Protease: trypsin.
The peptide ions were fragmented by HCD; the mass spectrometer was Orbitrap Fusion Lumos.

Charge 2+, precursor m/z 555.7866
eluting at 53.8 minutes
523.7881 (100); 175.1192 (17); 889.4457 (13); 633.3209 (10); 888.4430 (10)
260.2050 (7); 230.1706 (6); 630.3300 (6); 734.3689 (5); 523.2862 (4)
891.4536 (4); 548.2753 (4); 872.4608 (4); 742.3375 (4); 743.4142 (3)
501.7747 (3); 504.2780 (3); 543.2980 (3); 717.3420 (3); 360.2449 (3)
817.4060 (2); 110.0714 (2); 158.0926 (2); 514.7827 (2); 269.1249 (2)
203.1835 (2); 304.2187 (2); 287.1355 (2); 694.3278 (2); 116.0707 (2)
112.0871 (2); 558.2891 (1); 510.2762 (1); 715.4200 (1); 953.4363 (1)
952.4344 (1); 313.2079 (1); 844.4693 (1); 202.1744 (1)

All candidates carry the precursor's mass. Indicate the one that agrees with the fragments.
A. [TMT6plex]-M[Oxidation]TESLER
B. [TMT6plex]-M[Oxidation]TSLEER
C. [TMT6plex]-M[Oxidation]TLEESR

A fits best. How many b and y ions match? 5 for A, 3 for B and 3 for C.

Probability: 99%
Annotated peaks:
112.0871 R-NH3 immonium
158.0926 y1-NH3
175.1192 y1
230.1706 whole tag
287.1355 y2-NH3
504.2780 y4
523.7881 precursor-CH4SO++
543.2980 b3-CH4SO
630.3300 b4-CH4SO
633.3209 y5
694.3278 b4
717.3420 y6-NH3
734.3689 y6
743.4142 b5-CH4SO
872.4608 b6-CH4SO